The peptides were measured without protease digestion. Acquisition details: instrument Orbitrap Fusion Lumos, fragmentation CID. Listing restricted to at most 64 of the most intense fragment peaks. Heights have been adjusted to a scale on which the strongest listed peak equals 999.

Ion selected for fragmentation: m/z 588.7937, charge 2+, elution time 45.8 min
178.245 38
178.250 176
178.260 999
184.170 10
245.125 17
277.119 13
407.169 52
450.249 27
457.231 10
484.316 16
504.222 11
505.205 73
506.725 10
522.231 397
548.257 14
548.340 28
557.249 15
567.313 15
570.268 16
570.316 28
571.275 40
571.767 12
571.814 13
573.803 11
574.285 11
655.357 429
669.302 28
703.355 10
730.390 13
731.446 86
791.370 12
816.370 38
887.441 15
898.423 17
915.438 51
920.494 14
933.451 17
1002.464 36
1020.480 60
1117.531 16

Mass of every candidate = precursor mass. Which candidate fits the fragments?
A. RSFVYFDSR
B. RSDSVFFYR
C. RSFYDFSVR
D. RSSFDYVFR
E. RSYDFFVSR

Answer E: RSYDFFVSR. Per candidate, the matched b and y ions number 4 for A, 3 for B, 5 for C, 3 for D and 8 for E.

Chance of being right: 99%
Matched peaks: y2-17 at 245.125, b4-18 at 504.222, b4-17 at 505.205, b4 at 522.231, y5 at 655.357, b5 at 669.302, b6 at 816.370, a7 at 887.441, b7 at 915.438, y7 at 933.451, b8 at 1002.464, y8 at 1020.480